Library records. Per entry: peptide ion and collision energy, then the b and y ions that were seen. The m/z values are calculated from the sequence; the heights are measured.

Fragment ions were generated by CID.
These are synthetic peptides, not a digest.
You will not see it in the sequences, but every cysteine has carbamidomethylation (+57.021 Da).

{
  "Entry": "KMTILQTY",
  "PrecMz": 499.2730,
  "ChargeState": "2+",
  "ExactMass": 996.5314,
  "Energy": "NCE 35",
  "ms2": [[715.417,100.00,"b6"],[816.465,91.99,"b7"],[283.129,77.98,"y2"],[474.274,68.02,"b4"],[587.359,60.01,"b5"],[182.081,56.01,"y1"],[411.187,42.99,"y3"],[524.271,42.99,"y4"],[408.736,32.01,"b7^2+"],[361.190,10.00,"b3"],[738.403,9.00,"y6"],[637.356,8.00,"y5"],[260.143,6.00,"b2"],[358.212,2.00,"b6^2+"]]
}

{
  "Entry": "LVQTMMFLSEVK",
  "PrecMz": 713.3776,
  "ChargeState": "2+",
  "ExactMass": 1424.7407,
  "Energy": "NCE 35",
  "ms2": [[853.449,100.00,"y7"],[704.347,99.02,"b6"],[607.301,89.99,"y10^2+"],[462.256,64.99,"y4"],[1085.537,49.00,"y9"],[964.499,42.99,"b8"],[722.408,38.99,"y6"],[1213.596,35.01,"y10"],[1279.642,32.01,"b11"],[984.489,30.00,"y8"],[573.307,26.00,"b5"],[1051.531,25.00,"b9"],[575.340,22.00,"y5"],[375.224,17.00,"y3"],[851.415,12.00,"b7"],[341.218,10.00,"b3"],[442.266,9.00,"b4"],[246.181,8.00,"y2"],[213.160,5.00,"b2"],[427.228,5.00,"y7^2+"],[656.836,5.00,"y11^2+"],[1180.574,4.00,"b10"]]
}

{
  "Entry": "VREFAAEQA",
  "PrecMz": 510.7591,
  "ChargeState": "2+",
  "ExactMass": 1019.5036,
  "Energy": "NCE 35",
  "ms2": [[466.235,100.00,"b8^2+"],[803.405,31.01,"b7"],[674.362,28.00,"b6"],[402.206,21.00,"b7^2+"],[603.325,14.00,"b5"],[218.114,8.00,"y2"],[347.156,7.00,"y3"],[418.193,5.00,"y4"],[532.288,5.00,"b4"],[489.230,4.00,"y5"],[256.177,3.00,"b2"],[385.219,2.00,"b3"],[765.341,2.00,"y7"],[636.299,1.00,"y6"]]
}

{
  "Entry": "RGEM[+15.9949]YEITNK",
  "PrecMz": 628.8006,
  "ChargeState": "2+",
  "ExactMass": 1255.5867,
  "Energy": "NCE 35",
  "ms2": [[895.398,100.00,"b7"],[782.314,85.01,"b6"],[996.445,62.01,"b8"],[475.287,46.00,"y4"],[1110.488,37.01,"b9"],[362.203,33.01,"y3"],[261.156,23.00,"y2"],[343.172,12.00,"b3"],[914.429,11.00,"y7"],[327.139,10.00,"b5^2+"],[498.726,10.00,"b8^2+"],[653.271,10.00,"b5"],[490.208,9.00,"b4"],[391.661,7.00,"b6^2+"],[457.718,6.00,"y7^2+"],[1100.493,5.00,"y9"],[448.203,4.00,"b7^2+"],[767.393,4.00,"y6"],[604.330,3.00,"y5"],[555.748,2.00,"b9^2+"],[214.130,1.00,"b2"],[1043.471,1.00,"y8"]]
}

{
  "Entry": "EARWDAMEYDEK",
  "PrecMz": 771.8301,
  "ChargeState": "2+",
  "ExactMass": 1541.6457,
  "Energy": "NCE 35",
  "ms2": [[1267.505,100.00,"b10"],[707.309,69.04,"y11^2+"],[658.294,59.52,"b5"],[885.366,59.52,"y7"],[989.415,42.85,"b8"],[543.267,35.72,"b4"],[554.246,35.72,"y4"],[729.331,33.33,"b6"],[430.690,30.96,"b7^2+"],[1396.547,30.96,"b11"],[276.155,28.56,"y2"],[683.288,21.42,"y5"],[860.372,21.42,"b7"],[1152.478,21.42,"b9"],[391.182,9.52,"y3"],[1186.472,9.52,"y9"],[357.188,7.14,"b3"],[698.777,7.14,"b11^2+"],[814.329,7.14,"y6"],[1000.393,7.14,"y8"],[500.700,4.76,"y8^2+"],[593.740,4.76,"y9^2+"],[634.256,4.76,"b10^2+"],[671.790,4.76,"y10^2+"],[495.211,2.38,"b8^2+"],[576.743,2.38,"b9^2+"]]
}

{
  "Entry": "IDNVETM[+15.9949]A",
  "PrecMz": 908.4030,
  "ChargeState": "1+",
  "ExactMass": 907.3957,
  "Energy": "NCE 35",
  "ms2": [[819.355,100.00,"b7"],[672.320,39.99,"b6"],[571.272,29.00,"b5"],[338.138,23.00,"y3"],[680.292,16.00,"y6"],[467.181,9.00,"y4"],[442.230,6.00,"b4"],[566.249,5.00,"y5"],[343.161,4.00,"b3"],[795.319,2.00,"y7"]]
}

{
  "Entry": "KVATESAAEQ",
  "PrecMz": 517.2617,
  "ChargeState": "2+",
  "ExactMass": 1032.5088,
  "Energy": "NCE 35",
  "ms2": [[505.225,100.00,"y5"],[887.447,98.44,"b9"],[758.404,46.88,"b8"],[529.298,43.75,"b5"],[687.367,40.62,"b7"],[400.255,32.81,"b4"],[418.193,26.56,"y4"],[444.227,26.56,"b9^2+"],[634.268,25.00,"y6"],[347.156,21.88,"y3"],[616.330,17.19,"b6"],[276.119,14.06,"y2"],[147.076,9.38,"y1"],[379.706,9.38,"b8^2+"],[299.208,7.81,"b3"],[308.669,3.12,"b6^2+"],[344.187,1.56,"b7^2+"]]
}

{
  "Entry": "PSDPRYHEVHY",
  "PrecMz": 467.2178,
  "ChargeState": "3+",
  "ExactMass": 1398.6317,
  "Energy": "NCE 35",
  "ms2": [[550.767,100.00,"y8^2+"],[300.119,21.00,"b3"],[609.786,10.00,"b10^2+"],[182.081,3.00,"y1"],[541.257,2.00,"b9^2+"],[608.281,2.00,"y9^2+"],[319.140,1.00,"y2"],[418.208,1.00,"y3"],[491.723,1.00,"b8^2+"],[651.797,1.00,"y10^2+"]]
}

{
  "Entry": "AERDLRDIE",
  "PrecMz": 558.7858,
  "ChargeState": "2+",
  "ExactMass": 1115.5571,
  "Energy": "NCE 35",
  "ms2": [[428.717,100.00,"b7^2+"],[472.215,75.98,"b4"],[645.357,58.01,"y5"],[458.746,46.00,"y7^2+"],[380.695,13.00,"y6^2+"],[485.259,13.00,"b8^2+"],[371.204,10.00,"b6^2+"],[760.384,7.00,"y6"],[357.188,6.00,"b3"],[532.273,5.00,"y4"],[201.087,4.00,"b2"],[523.267,4.00,"y8^2+"],[585.299,3.00,"b5"],[376.171,2.00,"y3"]]
}

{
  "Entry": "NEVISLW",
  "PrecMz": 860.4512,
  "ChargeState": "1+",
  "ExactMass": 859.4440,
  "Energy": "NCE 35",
  "ms2": [[656.361,100.00,"b6"],[456.245,36.06,"b4"],[343.161,29.52,"b3"],[543.277,27.88,"b5"],[518.297,19.68,"y4"],[617.366,6.56,"y5"],[318.181,3.28,"y2"],[405.213,1.64,"y3"],[746.408,1.64,"y6"]]
}

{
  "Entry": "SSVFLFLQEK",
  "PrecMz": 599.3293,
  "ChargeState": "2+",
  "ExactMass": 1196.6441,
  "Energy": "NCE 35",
  "ms2": [[664.366,100.00,"y5"],[924.519,74.02,"y7"],[777.451,60.01,"y6"],[517.298,45.00,"y4"],[404.214,37.99,"y3"],[512.297,36.01,"y8^2+"],[534.292,35.01,"b5"],[794.445,23.00,"b7"],[681.361,18.01,"b6"],[421.208,14.00,"b4"],[1023.587,14.00,"y8"],[274.140,10.00,"b3"],[922.503,10.00,"b8"],[276.155,9.00,"y2"],[1051.546,8.00,"b9"],[462.763,4.00,"y7^2+"],[175.071,2.00,"b2"],[389.229,1.00,"y6^2+"]]
}